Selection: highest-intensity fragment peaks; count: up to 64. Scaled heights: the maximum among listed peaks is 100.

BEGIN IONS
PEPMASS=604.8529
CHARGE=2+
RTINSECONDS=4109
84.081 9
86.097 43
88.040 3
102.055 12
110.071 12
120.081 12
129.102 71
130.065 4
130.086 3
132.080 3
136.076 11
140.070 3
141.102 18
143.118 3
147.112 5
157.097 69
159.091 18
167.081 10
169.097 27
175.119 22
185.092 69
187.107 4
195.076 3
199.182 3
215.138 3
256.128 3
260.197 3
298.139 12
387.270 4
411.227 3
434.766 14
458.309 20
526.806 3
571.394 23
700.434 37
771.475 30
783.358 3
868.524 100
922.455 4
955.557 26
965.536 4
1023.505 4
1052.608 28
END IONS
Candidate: GVPSPAELAVLR 99%
Matched intensity: 85%
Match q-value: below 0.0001
Order taken from the database: G1-V2, V10-L11
Fragment annotation:
mz,ion
86.097,imm(L/I)
102.055,imm(E)
129.102,a2
141.102,PA-CO internal
157.097,b2
167.081,PS-H2O internal
169.097,PA internal
175.119,y1
185.092,PS internal
256.128,SPA internal
298.139,PAE internal
387.270,y3
411.227,PAEL internal
434.766,y8 2+
458.309,y4
526.806,y10 2+
571.394,y5
700.434,y6
771.475,y7
868.524,y8
955.557,y9
1052.608,y10

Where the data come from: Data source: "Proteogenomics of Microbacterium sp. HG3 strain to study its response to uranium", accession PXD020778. Sample origin: Microbacterium sp. Sample details: strain: HG3. The sample was digested using trypsin. Acquisition instrument: Q Exactive HF.